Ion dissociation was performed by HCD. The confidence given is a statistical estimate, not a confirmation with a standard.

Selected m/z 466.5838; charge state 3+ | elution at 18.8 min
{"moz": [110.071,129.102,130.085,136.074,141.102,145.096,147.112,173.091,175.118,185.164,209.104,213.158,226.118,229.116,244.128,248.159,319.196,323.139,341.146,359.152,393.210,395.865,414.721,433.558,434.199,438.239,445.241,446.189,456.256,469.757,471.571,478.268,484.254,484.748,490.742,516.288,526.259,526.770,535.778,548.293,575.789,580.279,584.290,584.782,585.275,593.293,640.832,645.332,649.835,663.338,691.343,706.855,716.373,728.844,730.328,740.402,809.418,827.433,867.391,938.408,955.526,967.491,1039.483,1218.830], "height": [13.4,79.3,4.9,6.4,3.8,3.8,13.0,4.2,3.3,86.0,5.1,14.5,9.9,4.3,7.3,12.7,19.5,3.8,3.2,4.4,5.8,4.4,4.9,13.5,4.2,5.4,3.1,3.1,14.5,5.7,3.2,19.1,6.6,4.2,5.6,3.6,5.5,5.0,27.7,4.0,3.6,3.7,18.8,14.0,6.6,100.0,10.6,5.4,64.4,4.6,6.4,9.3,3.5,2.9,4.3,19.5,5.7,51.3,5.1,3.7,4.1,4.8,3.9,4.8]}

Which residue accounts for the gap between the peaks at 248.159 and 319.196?
The two peaks differ by 71.037; this matches alanine (A), residue mass 71.037.

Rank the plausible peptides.
1. VIDDKSGNIHATK - confident

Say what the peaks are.
- 147.112: y1 +K
- 248.159: y2 +T
- 319.196: y3 +A
- 456.256: y4 +H
- 740.402: y7 +GNI
- 827.433: y8 +S
- 955.526: y9 +K
- 478.268: y9^2+
- 535.778: y10^2+ +D
- 593.293: y11^2+ +D
- 395.865: y11^3+
- 649.835: y12^2+ +I
- 433.558: y12^3+
- 213.158: b2 +VI
- 575.789: b11^2+
- 129.102: y1-H2O
- 130.085: y1-NH3
- 438.239: y4-H2O
- 809.418: y8-H2O
- 469.757: y9-NH3^2+
- 526.770: y10-H2O^2+
- 584.290: y11-H2O^2+
- 584.782: y11-NH3^2+
- 640.832: y12-H2O^2+
- 185.164: a2
- 145.096: int. AT-CO
- 173.091: int. AT
- 209.104: int. HA
- 229.116: int. ID
- 244.128: int. DK
- 359.152: int. DDK
- 446.189: int. DDKS
- 110.071: imm. H